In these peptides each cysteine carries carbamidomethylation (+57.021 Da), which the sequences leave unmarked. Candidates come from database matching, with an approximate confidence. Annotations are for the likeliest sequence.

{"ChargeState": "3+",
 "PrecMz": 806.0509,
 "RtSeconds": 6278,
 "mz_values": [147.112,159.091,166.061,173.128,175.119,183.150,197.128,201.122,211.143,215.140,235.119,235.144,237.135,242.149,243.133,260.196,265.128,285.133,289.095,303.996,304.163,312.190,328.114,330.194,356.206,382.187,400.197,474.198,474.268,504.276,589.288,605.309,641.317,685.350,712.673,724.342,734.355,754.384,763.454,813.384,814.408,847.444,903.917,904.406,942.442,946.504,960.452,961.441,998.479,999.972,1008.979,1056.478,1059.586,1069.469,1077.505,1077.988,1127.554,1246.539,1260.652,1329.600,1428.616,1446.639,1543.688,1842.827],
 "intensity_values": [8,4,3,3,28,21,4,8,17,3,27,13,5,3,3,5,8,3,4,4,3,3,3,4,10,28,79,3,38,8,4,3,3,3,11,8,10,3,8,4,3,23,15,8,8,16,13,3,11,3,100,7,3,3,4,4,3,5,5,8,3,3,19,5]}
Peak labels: {"175.119": "y1+", "183.150": "int. PL-CO", "197.128": "int. LT-H2O", "211.143": "int. PL", "215.140": "int. LT", "235.119": "int. HP", "235.144": "a2+", "237.135": "int. VH", "243.133": "int. IE", "304.163": "y2+", "312.190": "int. PLT", "382.187": "b3-H2O+", "400.197": "b3+", "474.268": "y4+", "589.288": "y5+", "641.317": "int. PLTEEA", "724.342": "y12++", "903.917": "y15++", "960.452": "y16++", "999.972": "y17-H2O++", "1008.979": "y17++", "1077.505": "y18++", "1246.539": "y10-NH3+"}
Leading candidate: YVHPLTEEAIEEMERDGLER
Chance of being right: 90%
Other contenders: nothing close
Molecular formula: C103H162N28O37S
Share of listed intensity explained: 62%
Source protein: Ferrochelatase, mitochondrial (FECH, P22830)
Residues: 165-184
Neutral mass: 2415.131 Da
Order taken from the database: Y1-V2, T6-E8, A9-R15, G17-L18

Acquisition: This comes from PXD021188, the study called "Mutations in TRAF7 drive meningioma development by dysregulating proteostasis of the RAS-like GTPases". The sample originates from Homo sapiens. The study asks how loss of the E3 ubiquitin ligase TRAF7, mutated in meningioma, rewires the proteome of primary meningeal cells. These shotgun proteome runs likely compare TRAF7 knockdown (shTRAF7) with GFP control knockdown (shGFP), in triplicate. Experimental condition: material: primary meningeal cells; extract: tryptic digest, total proteome. Proteolytic enzyme: trypsin. Instrument | Q Exactive HF.